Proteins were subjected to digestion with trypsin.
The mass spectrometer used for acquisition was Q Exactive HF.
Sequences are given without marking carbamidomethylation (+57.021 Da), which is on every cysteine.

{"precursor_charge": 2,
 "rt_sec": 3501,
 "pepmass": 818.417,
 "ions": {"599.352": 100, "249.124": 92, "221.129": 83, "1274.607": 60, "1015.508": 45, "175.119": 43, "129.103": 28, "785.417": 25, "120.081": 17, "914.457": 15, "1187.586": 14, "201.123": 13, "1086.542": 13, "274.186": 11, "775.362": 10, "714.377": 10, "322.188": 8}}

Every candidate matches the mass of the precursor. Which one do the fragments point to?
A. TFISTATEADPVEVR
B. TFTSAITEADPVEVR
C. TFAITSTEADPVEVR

Answer A: TFISTATEADPVEVR. A count of matched b and y ions gives 11 for A, 8 for B and 8 for C.

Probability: 99%
Labelled peaks:
175.119 y1
274.186 y2
599.352 y5
714.377 y6
785.417 y7
914.457 y8
1015.508 y9
1086.542 y10
1187.586 y11
1274.607 y12
249.124 b2
221.129 a2
201.123 int(IS)
120.081 immonium F